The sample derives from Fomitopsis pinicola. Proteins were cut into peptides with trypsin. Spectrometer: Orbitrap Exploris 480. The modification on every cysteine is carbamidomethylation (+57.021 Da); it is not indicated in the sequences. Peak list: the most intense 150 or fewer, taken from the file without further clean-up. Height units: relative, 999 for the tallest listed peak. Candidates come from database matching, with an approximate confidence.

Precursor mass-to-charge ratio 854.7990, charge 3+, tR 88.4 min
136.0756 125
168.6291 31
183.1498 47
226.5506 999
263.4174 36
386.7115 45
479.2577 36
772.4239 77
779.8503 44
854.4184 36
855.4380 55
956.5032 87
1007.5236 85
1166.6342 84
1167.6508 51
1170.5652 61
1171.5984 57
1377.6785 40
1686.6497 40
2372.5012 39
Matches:
* HLVEQTLADYILPLPSPPVASSSK (confidence 90%)
Modified residues: none
Formula: C117H188N28O36
Calculated monoisotopic mass: 2561.3741 Da
Precursor error: +0.4 ppm
Intensity explained: 29%
Backbone bonds with an ion: 6 of 23
Measured neutral mass: 2561.375 Da
Residues the ladder does not order: H1-E4, Q5-D9, P13-L14, P15-S16, P17-K24
Peak labels: 136.0756 is immonium Y; 386.7115 is y8^2+; 479.2577 is b4; 772.4239 is y8; 956.5032 is y10; 1007.5236 is b9; 1166.6342 is y12; 1170.5652 is b10